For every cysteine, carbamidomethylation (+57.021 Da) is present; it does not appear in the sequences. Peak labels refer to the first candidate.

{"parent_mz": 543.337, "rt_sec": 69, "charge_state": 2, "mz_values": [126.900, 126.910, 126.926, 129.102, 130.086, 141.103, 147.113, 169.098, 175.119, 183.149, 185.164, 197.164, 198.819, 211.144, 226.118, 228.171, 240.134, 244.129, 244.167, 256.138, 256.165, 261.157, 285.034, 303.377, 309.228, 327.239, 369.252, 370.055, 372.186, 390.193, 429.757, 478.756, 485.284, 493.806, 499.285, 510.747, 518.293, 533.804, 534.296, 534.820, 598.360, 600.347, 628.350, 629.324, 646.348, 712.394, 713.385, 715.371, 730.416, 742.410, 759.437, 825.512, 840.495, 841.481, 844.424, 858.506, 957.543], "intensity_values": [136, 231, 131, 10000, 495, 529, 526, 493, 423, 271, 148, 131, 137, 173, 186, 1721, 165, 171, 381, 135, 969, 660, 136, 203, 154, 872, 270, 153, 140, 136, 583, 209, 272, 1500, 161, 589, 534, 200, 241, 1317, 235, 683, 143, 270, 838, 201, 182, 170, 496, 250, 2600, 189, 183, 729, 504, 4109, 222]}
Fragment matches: y1-H2O 129.102; y1-NH3 130.086; y1 147.113; b2-NH3 211.144; b2 228.171; y2-NH3 244.129; y2 261.157; b3-H2O 309.228; b3 327.239; y3-H2O 372.186; y3 390.193; y7++ 429.757; y8-NH3++ 485.284; y8++ 493.806; int. LQKE 499.285; y4 518.293; precursor-NH3++ 534.820; y5-H2O 628.350; y5-NH3 629.324; y5 646.348; y6-NH3 742.410; y6 759.437; b7 825.512; y7-H2O 840.495; y7-NH3 841.481; y7 858.506
Likeliest peptide: VKVLQKENK
Est. probability: 99%
Could also be: nothing close
Modified residues: none
Molecular formula: C48H88N14O14
Explained intensity: 76%
Bond coverage: 8 of 8
Protein match: protein-tyrosine-phosphatase (PTPN11, A0A2B4SC62)
Location: 221-229
Organism: Stylophora pistillata
Residues the ladder does not order: none

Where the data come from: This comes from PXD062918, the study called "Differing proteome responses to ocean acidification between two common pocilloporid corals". The sample under study is from Stylophora pistillata. Sample details: material: whole body tissue; treatment: seawater pCO2 ~940 ppm; time: 62 days; medium: seawater at 28 C; method: Q Exactive HF, label-free. Protease for the digest: trypsin. Note that fragmentation was by HCD.